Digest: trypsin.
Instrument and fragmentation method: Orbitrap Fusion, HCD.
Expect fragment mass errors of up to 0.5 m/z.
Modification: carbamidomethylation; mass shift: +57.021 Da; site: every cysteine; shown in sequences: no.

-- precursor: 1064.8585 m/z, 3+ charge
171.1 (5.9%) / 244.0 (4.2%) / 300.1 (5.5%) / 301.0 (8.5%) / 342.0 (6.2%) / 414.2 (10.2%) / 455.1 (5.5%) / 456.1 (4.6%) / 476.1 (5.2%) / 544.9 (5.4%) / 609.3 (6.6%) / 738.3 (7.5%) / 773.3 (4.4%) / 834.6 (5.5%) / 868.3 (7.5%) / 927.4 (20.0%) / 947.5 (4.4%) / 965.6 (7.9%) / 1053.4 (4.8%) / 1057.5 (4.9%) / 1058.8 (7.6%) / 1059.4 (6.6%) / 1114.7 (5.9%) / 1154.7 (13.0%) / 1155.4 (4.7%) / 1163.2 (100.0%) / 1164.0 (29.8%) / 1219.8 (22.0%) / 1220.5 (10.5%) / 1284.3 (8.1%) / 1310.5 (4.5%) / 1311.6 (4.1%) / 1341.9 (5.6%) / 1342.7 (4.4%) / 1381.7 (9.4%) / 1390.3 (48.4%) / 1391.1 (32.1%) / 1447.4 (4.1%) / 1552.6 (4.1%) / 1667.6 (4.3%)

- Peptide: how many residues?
  28 residues in total.

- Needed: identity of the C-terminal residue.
  That is lysine (K).

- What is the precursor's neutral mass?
  3191.554 Da, calculated as (m/z − 1.00728) × 3.

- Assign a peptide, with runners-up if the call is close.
  LGENPDELPNGYLIDNKDETQFTLTLDK (confident)

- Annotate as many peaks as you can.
  - b2, 171.1
- y2-H2O, 244.0
- b3, 300.1
- b4, 414.2
- y4, 476.1
- b6-NH3, 609.3
- b7-NH3, 738.3
- y14(2+), 834.6
- b8, 868.3
- y24(3+), 927.4
- y18(2+), 1057.5
- y20(2+), 1163.2
- y21(2+), 1219.8
- y22(2+), 1284.3
- y11, 1310.5
- y11 13C, 1311.6
- y23(2+), 1341.9
- y24(2+), 1390.3
- y25(2+), 1447.4
- y14, 1667.6

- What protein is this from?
  Uncharacterized protein (HMPREF0389_01339, D6GTA1), residues 107 to 134.

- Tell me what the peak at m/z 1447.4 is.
  Peak at m/z 1447.4, assigned y25(2+): the last 25 residues (NPDELPNGYLIDNKDETQFTLTLDK), charge 2+.

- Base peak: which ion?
  The ion observed at m/z 1163.2 is y20(2+). It represents the last 20 residues (PNGYLIDNKDETQFTLTLDK), charge 2+.